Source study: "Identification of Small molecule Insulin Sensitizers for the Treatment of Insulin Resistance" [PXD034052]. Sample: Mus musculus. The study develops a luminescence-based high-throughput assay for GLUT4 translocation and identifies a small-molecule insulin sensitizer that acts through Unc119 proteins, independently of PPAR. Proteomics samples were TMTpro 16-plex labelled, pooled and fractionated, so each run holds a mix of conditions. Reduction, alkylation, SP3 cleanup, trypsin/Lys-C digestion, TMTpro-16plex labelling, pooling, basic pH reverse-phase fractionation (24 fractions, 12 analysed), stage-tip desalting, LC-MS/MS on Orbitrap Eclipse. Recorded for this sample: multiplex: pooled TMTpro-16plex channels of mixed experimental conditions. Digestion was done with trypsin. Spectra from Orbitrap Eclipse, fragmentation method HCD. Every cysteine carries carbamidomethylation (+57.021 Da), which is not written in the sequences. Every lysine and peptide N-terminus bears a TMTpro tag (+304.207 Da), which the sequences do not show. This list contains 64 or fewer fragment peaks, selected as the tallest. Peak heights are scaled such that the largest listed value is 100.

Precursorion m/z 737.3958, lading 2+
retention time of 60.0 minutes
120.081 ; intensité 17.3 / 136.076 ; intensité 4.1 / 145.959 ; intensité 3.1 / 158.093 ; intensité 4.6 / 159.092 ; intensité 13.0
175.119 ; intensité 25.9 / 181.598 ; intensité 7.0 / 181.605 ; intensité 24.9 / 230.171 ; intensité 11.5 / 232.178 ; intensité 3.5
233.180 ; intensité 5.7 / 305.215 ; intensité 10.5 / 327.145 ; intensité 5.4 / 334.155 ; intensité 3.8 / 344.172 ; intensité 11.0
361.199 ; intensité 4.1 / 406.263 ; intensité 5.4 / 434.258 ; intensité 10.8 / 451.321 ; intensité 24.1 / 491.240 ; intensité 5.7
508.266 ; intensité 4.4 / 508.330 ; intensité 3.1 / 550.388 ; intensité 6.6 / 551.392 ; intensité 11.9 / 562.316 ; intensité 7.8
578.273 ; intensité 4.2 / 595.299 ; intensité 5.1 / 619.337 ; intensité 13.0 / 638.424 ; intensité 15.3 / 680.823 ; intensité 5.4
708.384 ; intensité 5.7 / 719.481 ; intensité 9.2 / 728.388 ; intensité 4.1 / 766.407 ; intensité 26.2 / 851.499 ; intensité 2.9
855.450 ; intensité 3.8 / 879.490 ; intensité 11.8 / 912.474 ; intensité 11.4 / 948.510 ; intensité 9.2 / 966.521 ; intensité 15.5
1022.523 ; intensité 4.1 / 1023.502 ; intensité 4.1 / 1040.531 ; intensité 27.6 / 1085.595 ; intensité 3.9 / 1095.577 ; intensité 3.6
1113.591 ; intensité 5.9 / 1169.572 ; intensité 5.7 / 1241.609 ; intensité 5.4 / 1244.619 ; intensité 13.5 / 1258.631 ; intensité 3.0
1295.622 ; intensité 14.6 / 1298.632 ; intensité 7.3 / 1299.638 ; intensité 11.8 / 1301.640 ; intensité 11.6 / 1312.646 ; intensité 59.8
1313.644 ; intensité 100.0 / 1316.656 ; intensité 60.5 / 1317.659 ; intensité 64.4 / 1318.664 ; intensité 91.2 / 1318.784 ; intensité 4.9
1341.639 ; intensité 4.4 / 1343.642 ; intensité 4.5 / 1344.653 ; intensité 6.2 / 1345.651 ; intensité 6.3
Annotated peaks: 175.12 y1; 361.20 y2; 508.27 y3; 595.30 y4; 708.38 y5; 855.45 y6; 912.47 y7; 1040.53 y8; 434.26 b1; 562.32 b2; 619.34 b3; 766.41 b4; 879.49 b5; 966.52 b6; 1113.59 b7; 158.09 y1-NH3; 344.17 y2-NH3; 491.24 y3-NH3; 578.27 y4-NH3; 1022.52 y8-H2O; 1023.50 y8-NH3; 948.51 b6-H2O; 1095.58 b7-H2O; 406.26 a1; 851.50 a5; 1085.60 a7; 728.39 parent-H2O++; 120.08 Imm-F; 159.09 Imm-W; 305.22 whole tag
Matches:
  EQGFLSFWR (secure, 99%)
Elemental formula: C64[13C]7H101N15[15N]2O17
Precursor mass error: +2.3 ppm
Matched intensity: 31%
Bond coverage: 8 of 8
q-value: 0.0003
Source protein: ADP/ATP translocase 1 (Slc25a4, P48962)
Location: 64-72
Organism: Mus musculus
Observed mass: 1472.777 Da